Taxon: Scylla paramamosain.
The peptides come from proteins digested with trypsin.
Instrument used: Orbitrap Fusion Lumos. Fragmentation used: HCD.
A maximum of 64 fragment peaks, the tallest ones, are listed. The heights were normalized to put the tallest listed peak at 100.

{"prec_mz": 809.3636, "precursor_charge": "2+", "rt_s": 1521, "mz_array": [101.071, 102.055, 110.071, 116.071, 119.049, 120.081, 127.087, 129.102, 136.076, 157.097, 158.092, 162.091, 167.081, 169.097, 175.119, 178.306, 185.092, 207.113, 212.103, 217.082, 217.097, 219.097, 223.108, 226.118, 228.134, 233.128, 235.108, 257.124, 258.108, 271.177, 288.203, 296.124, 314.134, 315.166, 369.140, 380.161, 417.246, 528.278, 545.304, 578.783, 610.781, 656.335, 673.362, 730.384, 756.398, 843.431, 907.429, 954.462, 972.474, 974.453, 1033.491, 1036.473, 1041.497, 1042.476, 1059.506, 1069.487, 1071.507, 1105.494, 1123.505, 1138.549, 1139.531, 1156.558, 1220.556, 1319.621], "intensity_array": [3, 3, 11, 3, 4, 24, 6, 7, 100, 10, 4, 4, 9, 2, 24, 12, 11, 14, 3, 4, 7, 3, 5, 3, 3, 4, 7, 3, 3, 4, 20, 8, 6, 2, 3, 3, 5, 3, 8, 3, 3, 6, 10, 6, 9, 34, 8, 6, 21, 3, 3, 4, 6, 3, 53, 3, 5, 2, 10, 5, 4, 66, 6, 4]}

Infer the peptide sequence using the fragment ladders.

Precursor neutral mass is 1616.713 Da (m/z 809.3636, charge state 2+).

y ions read from the C-terminal end; the starting point is water plus a proton (19.018):
y1 175.119: +156.101 = R
y2 288.203: +113.084 = L/I
y3 417.246: +129.043 = E
y4 545.304: +128.058 = Q
y5 673.362: +128.058 = Q
y7 907.429: +234.067 = a gap that could be M(+15.99) + S
y8 1036.473: +129.044 = E
y9 1123.505: +87.032 = S
y10 1220.556: +97.051 = P
The last y ion falls 397.16 short of MH+, which corresponds to an unresolved gap

What the steps support is [397.16]PSE[234.067]QQELR; they leave the rest open. Leu and Ile weigh the same, so both are written L.

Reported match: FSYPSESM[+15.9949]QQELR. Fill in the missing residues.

397.16 Da is FSY, whose residues add up to 397.164.
234.067 Da is SM[+15.9949], whose residues add up to 234.067.
The peptide's calculated mass is 1616.714 Da.

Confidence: very strong, 99%
Matched peaks: imm Y = 136.076, y(10)-CH4SO = 1156.558, y(9)-CH4SO = 1059.506, y(7)-CH4SO = 843.431, imm F = 120.081, y(1) = 175.119, y(8)-CH4SO = 972.474, y(2) = 288.203, a(2) = 207.113, internal PS = 185.092, internal PS-CO = 157.097, y(5) = 673.362, y(9) = 1123.505, y(6)-CH4SO = 756.398, internal PS-H2O = 167.081, internal PSE-H2O = 296.124, y(4) = 545.304, y(7) = 907.429, b(2) = 235.108, b(2)-H2O = 217.097, y(5)-NH3 = 656.335, y(10) = 1220.556, internal PSE = 314.134, y(3) = 417.246, y(8) = 1036.473, y(1)-NH3 = 158.092, internal SE = 217.082, y(2)-NH3 = 271.177, y(11)-CH4SO = 1319.621, y(10)-CH4SO^2 = 578.783, imm Q = 101.071, y(10)^2 = 610.781, b(3)-H2O = 380.161, y(4)-NH3 = 528.278, internal QE = 258.108, internal QQ = 257.124, imm E = 102.055, y(9)-H2O = 1105.494